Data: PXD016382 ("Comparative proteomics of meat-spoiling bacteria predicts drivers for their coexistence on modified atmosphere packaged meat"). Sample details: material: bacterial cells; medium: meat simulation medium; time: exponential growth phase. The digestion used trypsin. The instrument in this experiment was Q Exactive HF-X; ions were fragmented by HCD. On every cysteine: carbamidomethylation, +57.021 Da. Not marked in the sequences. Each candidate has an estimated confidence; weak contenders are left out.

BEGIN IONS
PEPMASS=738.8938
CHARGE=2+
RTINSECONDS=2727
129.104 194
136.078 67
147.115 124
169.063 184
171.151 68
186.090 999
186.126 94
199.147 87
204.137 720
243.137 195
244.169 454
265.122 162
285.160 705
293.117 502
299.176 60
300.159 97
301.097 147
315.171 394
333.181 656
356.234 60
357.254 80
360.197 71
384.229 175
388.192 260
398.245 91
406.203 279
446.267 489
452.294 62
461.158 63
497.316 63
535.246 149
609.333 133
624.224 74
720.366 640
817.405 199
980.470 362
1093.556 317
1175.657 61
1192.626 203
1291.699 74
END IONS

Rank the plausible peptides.
  GQVVLYSEEDIPK, 99%

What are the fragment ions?
  129.104 y1-18
  136.078 Imm-Y
  147.115 y1
  169.063 b2-17
  171.151 internal VV-28
  186.090 b2
  199.147 internal VV
  244.169 y2
  285.160 b3
  356.234 a4
  357.254 y3
  384.229 b4
  461.158 internal SEED
  497.316 b5
  817.405 y7
  980.470 y8
  1093.556 y9
  1192.626 y10
  1291.699 y11

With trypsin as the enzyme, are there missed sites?
No.